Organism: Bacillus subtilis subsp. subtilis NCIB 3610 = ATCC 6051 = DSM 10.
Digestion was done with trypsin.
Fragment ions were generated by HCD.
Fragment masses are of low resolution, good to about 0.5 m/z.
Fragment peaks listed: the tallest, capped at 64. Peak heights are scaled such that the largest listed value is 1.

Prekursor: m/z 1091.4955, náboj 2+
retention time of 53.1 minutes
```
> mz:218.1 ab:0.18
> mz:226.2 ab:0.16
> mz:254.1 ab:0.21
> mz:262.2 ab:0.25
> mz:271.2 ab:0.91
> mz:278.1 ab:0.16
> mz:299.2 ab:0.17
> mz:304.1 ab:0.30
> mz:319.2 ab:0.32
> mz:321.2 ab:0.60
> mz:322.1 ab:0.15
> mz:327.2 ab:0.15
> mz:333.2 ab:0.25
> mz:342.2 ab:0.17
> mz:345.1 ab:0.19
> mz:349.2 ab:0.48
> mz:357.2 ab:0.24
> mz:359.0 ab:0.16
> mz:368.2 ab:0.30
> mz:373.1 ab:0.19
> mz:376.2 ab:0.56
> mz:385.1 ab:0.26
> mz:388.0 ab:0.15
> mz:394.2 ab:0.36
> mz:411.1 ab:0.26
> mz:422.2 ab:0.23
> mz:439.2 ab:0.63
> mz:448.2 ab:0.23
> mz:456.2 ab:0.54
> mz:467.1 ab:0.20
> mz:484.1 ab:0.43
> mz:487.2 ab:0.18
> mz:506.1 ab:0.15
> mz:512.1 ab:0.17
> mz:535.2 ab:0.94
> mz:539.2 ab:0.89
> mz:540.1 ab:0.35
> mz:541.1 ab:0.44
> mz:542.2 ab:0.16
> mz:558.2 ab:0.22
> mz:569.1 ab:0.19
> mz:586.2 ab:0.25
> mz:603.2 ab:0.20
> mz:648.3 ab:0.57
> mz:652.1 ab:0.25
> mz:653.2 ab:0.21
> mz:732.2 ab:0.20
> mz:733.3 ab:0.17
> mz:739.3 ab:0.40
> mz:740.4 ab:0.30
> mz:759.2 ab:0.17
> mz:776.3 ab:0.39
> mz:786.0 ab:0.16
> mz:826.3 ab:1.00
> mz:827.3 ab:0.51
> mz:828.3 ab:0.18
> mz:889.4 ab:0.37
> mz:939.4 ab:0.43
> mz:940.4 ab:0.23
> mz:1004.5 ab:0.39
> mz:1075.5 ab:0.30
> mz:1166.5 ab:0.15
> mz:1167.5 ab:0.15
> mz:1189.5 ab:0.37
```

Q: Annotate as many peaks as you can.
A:
  262.2 y_2
  376.2 y_3
  539.2 y_4
  739.3 y_6
  826.3 y_7
  939.4 y_8
  1166.5 y_10
  349.2 b_4
  512.1 b_5
  321.2 a_4
  484.1 a_5
  540.1 y_4 isotope
  827.3 y_7 isotope
  940.4 y_8 isotope

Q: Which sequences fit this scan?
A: GGAYYSDAAC(cam)NLISSIYNDK (99%)

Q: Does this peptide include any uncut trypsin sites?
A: None present.

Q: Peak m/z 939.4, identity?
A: Assignment for m/z 939.4: y_8, i.e. the last 8 residues (ISSIYNDK), charge 1+.